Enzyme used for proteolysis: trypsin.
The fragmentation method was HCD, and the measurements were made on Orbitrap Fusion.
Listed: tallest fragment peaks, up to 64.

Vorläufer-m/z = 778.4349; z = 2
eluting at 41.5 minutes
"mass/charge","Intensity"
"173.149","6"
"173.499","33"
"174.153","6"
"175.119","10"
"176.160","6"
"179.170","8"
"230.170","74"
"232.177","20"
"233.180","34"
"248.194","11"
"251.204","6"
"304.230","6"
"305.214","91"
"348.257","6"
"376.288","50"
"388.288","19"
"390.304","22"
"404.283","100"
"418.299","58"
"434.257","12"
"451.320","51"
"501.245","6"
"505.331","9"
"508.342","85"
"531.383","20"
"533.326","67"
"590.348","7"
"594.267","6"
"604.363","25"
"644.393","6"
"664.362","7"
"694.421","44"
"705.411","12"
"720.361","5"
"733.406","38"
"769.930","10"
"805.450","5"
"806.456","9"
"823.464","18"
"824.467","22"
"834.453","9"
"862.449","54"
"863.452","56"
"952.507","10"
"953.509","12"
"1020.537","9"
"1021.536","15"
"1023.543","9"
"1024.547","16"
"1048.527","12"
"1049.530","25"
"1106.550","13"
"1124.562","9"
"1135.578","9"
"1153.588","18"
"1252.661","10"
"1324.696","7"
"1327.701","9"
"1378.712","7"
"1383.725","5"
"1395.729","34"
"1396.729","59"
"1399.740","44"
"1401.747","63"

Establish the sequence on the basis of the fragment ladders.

Precursor (2+) at m/z 778.4349: neutral mass 1554.855 Da.

y series read C-terminus first; origin at water plus a proton (19.018):
y1 451.320: +432.302 = K(+304.21)
y2 508.342: +57.022 = G
y3 694.421: +186.079 = W
y4 823.464: +129.043 = E
y5 952.507: +129.043 = E
y6 1023.543: +71.036 = A
Remaining mass between the last y ion and MH+: 532.32 = maybe D + L/I, or E + V, or M + P, after taking off the terminal +304.21; order not shown

b-ion series, N-terminus onward, starting at 1.007 (a proton):
b1 404.283: +403.276 = V with the terminal +304.21
b2 533.326: +129.043 = E
b3 604.363: +71.037 = A
b4 733.406: +129.043 = E
b5 862.449: +129.043 = E
b6 1048.527: +186.078 = W
What remains between the final b ion and the whole peptide (MH+, less water)? 489.32 = maybe G + K(+304.21); order not shown

With a calculated mass of 1554.854 Da, [TMTpro]-VEAEEWGK[TMTpro] is the matched peptide.

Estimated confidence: 99%
Peak annotations:
b1 404.283
tag ion 305.214
y2 508.342
b2 533.326
b5 13C 863.452
b5 862.449
y1 451.320
a1 376.288
y3 694.421
b4 733.406
b3 604.363
y4 823.464
b6 1048.527
a4 705.411
y5 952.507
a5 834.453
a2 505.331
a6 1020.537
y6 1023.543
y4-H2O 805.450